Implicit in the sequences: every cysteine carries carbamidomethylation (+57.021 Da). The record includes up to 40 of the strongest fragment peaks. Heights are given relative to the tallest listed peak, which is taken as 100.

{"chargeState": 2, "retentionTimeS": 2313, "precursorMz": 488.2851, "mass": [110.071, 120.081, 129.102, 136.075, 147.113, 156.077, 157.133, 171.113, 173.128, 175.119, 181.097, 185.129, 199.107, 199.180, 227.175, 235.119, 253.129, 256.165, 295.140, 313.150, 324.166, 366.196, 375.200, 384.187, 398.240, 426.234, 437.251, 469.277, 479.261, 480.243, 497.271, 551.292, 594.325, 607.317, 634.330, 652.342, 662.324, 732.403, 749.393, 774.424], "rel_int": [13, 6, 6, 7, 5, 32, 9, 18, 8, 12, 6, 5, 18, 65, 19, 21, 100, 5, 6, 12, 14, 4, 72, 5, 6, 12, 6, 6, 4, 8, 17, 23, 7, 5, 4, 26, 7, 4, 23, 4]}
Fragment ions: y(1) = 156.077, y(2) = 253.129, y(3) = 324.166, y(4) = 437.251, y(5) = 551.292, y(6) = 652.342, y(7) = 749.393, y(7) 2+ = 375.200, b(2) = 227.175, y(2)-H2O = 235.119, y(6)-H2O = 634.330, y(7)-H2O 2+ = 366.196, a(2) = 199.180, int(LA-CO) = 157.133, int(PT-CO) = 171.113, int(PT-H2O) = 181.097, int(LA) = 185.129, int(PT) = 199.107, int(PTN-H2O) = 295.140, int(PTN) = 313.150, int(LPTN) = 426.234, int(PTNLA) = 497.271, int(PTNLAP) = 594.325, immonium H = 110.071
Putative peptide: LLPTNLAPH (99%)
Modifications: none; Molecular formula: C45H74N12O12; Calculated monoisotopic mass: 974.5549 Da; Share of listed intensity explained: 84%; Bond coverage: 7 of 8; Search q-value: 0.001; Peptide ends: one end was not made by the enzyme

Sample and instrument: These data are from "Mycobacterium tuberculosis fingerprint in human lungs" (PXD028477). Organisms in this study: Homo sapiens and Mycobacterium tuberculosis H37Rv. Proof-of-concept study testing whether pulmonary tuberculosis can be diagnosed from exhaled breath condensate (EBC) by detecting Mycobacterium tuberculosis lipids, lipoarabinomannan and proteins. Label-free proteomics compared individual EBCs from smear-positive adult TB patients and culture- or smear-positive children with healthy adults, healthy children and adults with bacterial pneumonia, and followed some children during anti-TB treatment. The sample: material: exhaled breath condensate; extract: total protein, trypsin digest. Digestion protease: trypsin. Analysis was carried out on Q Exactive HF-X.